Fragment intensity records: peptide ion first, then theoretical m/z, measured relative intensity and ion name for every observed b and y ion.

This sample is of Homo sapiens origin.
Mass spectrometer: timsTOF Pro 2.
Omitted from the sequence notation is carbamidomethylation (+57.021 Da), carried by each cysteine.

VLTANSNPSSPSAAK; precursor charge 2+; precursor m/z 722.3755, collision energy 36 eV
314.207 585 b3
473.272 247 y5
499.287 373 b5
560.304 474 y6
586.320 267 b6
647.336 711 y7
700.362 636 b7
744.389 999 y8
858.432 535 y9
945.464 873 y10
971.479 237 b10
1059.506 580 y11
1130.544 318 y12
1231.591 348 y13
1297.638 656 b14

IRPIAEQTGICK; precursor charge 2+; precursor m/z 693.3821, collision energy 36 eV
307.143 527 y2
420.228 240 y3
477.249 999 y4
480.329 102 b4
680.409 509 b6
808.468 453 b7
835.398 176 y7
906.435 314 y8
909.515 458 b8
966.537 296 b9
1079.621 282 b10
1116.572 254 y10
1239.651 319 b11
1272.673 42 y11

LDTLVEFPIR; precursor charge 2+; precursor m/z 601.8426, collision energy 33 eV
330.166 177 b3
385.256 239 y3
443.250 275 b4
532.324 606 y4
661.367 668 y5
671.361 259 b6
760.435 999 y6
873.519 560 y7
974.567 383 y8
1089.594 226 y9

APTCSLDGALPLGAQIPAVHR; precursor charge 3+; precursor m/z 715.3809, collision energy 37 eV
312.178 301 y2
482.283 432 y4
579.336 999 y5
579.841 251 y11^2
630.292 184 b6
692.420 296 y6
745.319 321 b7
802.340 307 b8
820.479 385 y7
857.984 285 y17^2
873.377 301 b9
891.516 455 y8
948.537 491 y9
986.461 332 b10
988.523 447 y19^2
1061.621 246 y10
1158.674 190 y11
1196.598 380 b12
1253.620 134 b13

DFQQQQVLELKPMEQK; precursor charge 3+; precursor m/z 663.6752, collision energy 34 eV
391.161 692 b3
404.214 624 y3
607.844 485 y10^2
632.307 999 y5
671.874 48 y11^2
735.903 711 y12^2
760.402 341 y6
775.337 389 b6
863.961 341 y14^2
873.486 480 y7
1002.529 135 y8
1115.613 428 y9
1214.681 380 y10
1342.740 442 y11

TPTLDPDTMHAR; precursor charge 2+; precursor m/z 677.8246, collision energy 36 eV
528.266 999 b5
615.303 559 y5
827.383 548 y7
942.410 229 y8
1055.494 349 y9
1109.493 367 b10

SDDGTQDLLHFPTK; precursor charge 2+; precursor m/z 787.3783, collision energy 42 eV
345.213 999 y3
492.282 593 y4
629.341 162 y5
719.248 463 b7
742.425 463 y6
855.509 414 y7
970.536 560 y8
1098.594 276 y9
1229.543 219 b11

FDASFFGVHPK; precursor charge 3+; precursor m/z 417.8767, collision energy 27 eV
263.103 532 b2
381.224 659 y3
421.172 359 b4
537.314 346 y5
568.240 589 b5
684.383 666 y6
831.451 999 y7
918.483 577 y8